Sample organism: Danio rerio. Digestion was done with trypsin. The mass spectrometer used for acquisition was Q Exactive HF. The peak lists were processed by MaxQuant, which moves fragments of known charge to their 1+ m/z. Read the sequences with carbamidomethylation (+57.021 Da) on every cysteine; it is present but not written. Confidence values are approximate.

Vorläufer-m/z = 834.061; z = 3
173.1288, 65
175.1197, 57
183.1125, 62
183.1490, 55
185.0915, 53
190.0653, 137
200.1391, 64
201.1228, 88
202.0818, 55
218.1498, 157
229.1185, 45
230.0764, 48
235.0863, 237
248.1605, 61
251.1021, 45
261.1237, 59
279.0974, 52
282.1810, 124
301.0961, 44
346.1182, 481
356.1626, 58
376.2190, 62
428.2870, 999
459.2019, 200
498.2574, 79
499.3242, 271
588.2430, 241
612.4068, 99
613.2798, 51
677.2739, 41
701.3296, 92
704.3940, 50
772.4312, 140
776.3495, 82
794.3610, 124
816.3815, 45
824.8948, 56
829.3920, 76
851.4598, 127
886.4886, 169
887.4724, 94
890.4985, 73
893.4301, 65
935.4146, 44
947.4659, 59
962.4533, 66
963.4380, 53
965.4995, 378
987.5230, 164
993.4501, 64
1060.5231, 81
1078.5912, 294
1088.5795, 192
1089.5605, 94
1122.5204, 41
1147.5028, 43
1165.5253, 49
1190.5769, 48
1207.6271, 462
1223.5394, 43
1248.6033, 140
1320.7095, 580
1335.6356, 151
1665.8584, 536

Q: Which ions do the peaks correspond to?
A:
m/z 218.1498: y2 +AK
m/z 428.2870: y4 +PL
m/z 499.3242: y5 +A
m/z 612.4068: y6 +L
m/z 772.4312: y7 +C
m/z 886.4886: y8 +N
m/z 987.5230: y9 +T
m/z 1088.5795: y10 +T
m/z 1248.6033: y11 +C
m/z 1335.6356: y12 +S
m/z 279.0974: b2 +YD
m/z 794.3610: b7
m/z 893.4301: b8 +V
m/z 1165.5253: b11 +SNA
m/z 200.1391: y2-H2O
m/z 201.1228: y2-NH3
m/z 677.2739: b6-H2O
m/z 776.3495: b7-H2O
m/z 962.4533: b9-H2O
m/z 963.4380: b9-NH3
m/z 251.1021: a2
m/z 282.1810: int(LAP)
m/z 459.2019: int(NCLA)

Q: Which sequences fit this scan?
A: YDN(deam)SLTVVSNASCTTNCLAPLAK
Confidence: 0.95

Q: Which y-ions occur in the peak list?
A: y2, y4, y5, y6, y7, y8, y9, y10, y11 and y12.

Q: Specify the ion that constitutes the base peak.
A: The m/z 428.2870 peak is y4, meaning the last 4 residues (PLAK), charge 1+.

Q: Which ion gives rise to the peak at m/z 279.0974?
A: The peak at m/z 279.0974 belongs to b2, i.e. the first 2 residues (YD), charge 1+.